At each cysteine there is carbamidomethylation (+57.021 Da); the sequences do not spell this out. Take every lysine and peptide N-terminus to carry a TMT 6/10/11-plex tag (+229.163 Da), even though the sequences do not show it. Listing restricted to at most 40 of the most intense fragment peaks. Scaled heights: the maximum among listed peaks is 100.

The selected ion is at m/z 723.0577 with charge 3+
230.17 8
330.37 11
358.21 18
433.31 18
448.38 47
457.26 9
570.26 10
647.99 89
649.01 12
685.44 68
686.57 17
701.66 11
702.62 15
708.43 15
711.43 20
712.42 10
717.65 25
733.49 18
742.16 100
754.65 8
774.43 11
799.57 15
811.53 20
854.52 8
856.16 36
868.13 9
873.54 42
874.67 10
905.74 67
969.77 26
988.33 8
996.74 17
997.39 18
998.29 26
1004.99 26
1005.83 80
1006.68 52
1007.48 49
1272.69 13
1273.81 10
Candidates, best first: {"QVIDCQLADVNNLGK plus a sodium ion in place of a proton (+21.982 Da), site not determined": 0.90}
Measured neutral mass: 2166.151 Da
Fragment ions:
330.37	a1
358.21	b1
433.31	y2
457.26	b2
570.26	b3 or b8-H2O^2
647.99	b9^2
685.44	b4
686.57	b4 isotope
742.16	y11^2
754.65	b11^2
774.43	y5
799.57	y12^2
811.53	b12^2
856.16	y13^2
868.13	b13^2
873.54	y6
874.67	y6 isotope
905.74	y14^2

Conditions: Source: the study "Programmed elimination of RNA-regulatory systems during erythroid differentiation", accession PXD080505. Species listed for the study: Homo sapiens and Mus musculus. Recorded for this sample: material: sorted blood reticulocytes; method: TMT multiplexed, SPS-MS3 with FAIMS; fraction: BPRP fraction 05. The digest was prepared with trypsin. Fragmentation technique: CID. Expect fragment mass errors of up to 0.5 m/z.